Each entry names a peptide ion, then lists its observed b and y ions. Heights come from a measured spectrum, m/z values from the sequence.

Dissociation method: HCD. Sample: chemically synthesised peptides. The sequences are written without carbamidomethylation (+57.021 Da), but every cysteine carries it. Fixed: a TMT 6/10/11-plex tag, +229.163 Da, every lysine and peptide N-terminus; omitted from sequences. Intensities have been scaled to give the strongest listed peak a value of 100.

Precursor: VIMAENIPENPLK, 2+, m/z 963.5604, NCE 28
329.2386	24	b1
376.2757	23	y1
442.3227	22	b2
489.3598	2	y2
573.3632	16	b3
586.4125	31	y3
644.4003	14	b4
700.4555	12	y4
773.4429	17	b5
829.4981	2	y5
887.4858	34	b6
926.5508	100	y6
1000.5699	80	b7
1039.6349	8	y7
1153.6779	10	y8
1226.6653	7	b9
1282.7205	9	y9
1340.7081	10	b10
1353.7576	9	y10
1484.7980	9	y11
1550.8450	3	b12
1597.8821	6	y12

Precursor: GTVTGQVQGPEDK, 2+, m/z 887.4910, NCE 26
287.1917	5	b1
376.2757	100	y1
388.2393	10	b2
487.3078	25	b3
491.3027	16	y2
588.3555	18	b4
645.3769	7	b5
717.3980	17	y4
773.4355	23	b6
774.4195	49	y5
872.5039	32	b7
902.4781	21	y6
1000.5625	31	b8
1001.5465	29	y7
1057.5840	11	b9
1129.6051	4	y8
1186.6266	12	y9
1283.6793	8	b11
1287.6742	13	y10
1398.7063	40	b12
1487.7903	2	y12

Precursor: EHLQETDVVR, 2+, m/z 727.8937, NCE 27
175.1190	59	y1
359.2128	41	b1
373.2558	100	y3
496.2717	23	b2
541.7694	49	b7^2+
589.3304	23	y5
591.3036	29	b8^2+
609.3558	20	b3
640.8378	9	b9^2+
737.4144	17	b4
846.4316	21	y7
866.4570	20	b5
959.5156	22	y8
1082.5316	59	b7
1096.5746	41	y9
1280.6685	16	b9

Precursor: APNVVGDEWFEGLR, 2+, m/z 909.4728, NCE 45
175.1190	72	y1
288.2030	7	y2
301.2073	100	b1
345.2245	65	y3
398.2601	6	b2
474.2671	10	y4
512.3030	39	b3
611.3714	33	b4
621.3355	11	y5
710.4398	10	b5
767.4613	4	b6
807.4148	22	y6
882.4882	20	b7
936.4574	41	y7
1011.5308	14	b8
1051.4844	3	y8
1108.5059	9	y9
1207.5742	6	y10
1306.6426	4	y11
1517.7383	5	y13

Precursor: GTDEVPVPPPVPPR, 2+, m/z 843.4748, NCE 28
175.1190	7	y1
272.1717	3	y2
287.1917	10	b1
369.2245	38	y3
380.2292	3	y7^2+
388.2393	7	b2
503.2663	86	b3
565.3456	5	y5
632.3089	59	b4
662.3984	12	y6
731.3773	85	b5
759.4512	75	y7
828.4301	18	b6
858.5196	5	y8
927.4985	82	b7
955.5724	100	y9
1024.5513	3	b8
1054.6407	20	y10
1183.6833	32	y11
1298.7103	5	y12
1317.7252	5	b11
1399.7579	3	y13

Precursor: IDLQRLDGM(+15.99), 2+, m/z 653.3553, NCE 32
166.0532	7	y1
223.0747	4	y2
338.1017	1	y3
343.2543	8	b1
428.2661	11	b5^2+
451.1857	1	y4
458.2812	31	b2
484.8082	3	b6^2+
542.3217	100	b7^2+
570.8323	10	b8^2+
571.3653	8	b3
699.4238	9	b4
848.4294	10	y7
963.4564	7	y8
1140.6575	1	b8

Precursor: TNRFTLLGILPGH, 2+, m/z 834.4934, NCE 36
156.0768	100	y1
213.0982	36	y2
310.1510	89	y3
331.2179	1	b1
423.2350	9	y4
481.7847	2	b6^2+
538.3267	5	b7^2+
566.8375	39	b8^2+
601.3619	3	b3
623.3795	24	b9^2+
679.9215	15	b10^2+
756.9586	2	b12^2+
849.4780	1	b5
962.5621	2	b6
1075.6461	2	b7
1132.6676	17	b8
1245.7517	19	b9
1358.8357	17	b10
1512.9099	6	b12

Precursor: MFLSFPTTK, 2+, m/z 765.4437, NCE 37
338.2156	2	y4^2+
361.2107	61	b1
376.2757	31	y1
477.3234	20	y2
508.2791	54	b2
578.3711	8	y3
621.3632	38	b3
675.4238	100	y4
708.3952	47	b4
822.4922	20	y5
855.4636	22	b5
909.5243	22	y6
1022.6083	8	y7
1053.5641	3	b7
1154.6117	1	b8
1169.6768	9	y8

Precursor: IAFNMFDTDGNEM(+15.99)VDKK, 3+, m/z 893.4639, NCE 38
343.2543	64	b1
367.2704	100	y2^2+
376.2757	31	y1
414.2914	56	b2
424.7839	8	y3^2+
474.3181	10	y4^2+
547.8358	3	y5^2+
561.3598	30	b3
612.3571	1	y6^2+
669.3786	1	y7^2+
675.4027	52	b4
697.8893	9	y8^2+
733.5336	30	y2
805.9266	4	y10^2+
806.4432	35	b5
848.5605	15	y3
863.4401	1	y11^2+
936.9743	1	y12^2+
947.6290	8	y4
953.5116	13	b6
1059.5160	1	y14^2+
1068.5386	29	b7
1152.0581	1	b16^2+
1168.5687	1	y16^2+
1169.5863	4	b8
1284.6132	18	b9
1341.6346	3	b10
1455.6776	3	b11
1584.7202	2	b12

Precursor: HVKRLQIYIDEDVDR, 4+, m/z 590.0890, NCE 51
175.1190	100	y1
184.1182	4	b1^2+
290.1459	8	y2
327.2237	3	b4^3+
364.9184	2	b5^3+
367.2291	29	b1
389.2143	37	y3
407.6046	6	b6^3+
412.2813	10	b3^2+
445.2993	3	b7^3+
466.2975	10	b2
490.3319	8	b4^2+
499.6537	2	b8^3+
504.2412	9	y4
546.8740	7	b5^2+
575.6907	1	b10^3+
610.9033	8	b6^2+
633.2839	12	y5
667.4453	4	b7^2+
748.3108	8	y6
748.9769	2	b8^2+
805.5190	2	b9^2+
861.3948	3	y7
1024.4581	2	y8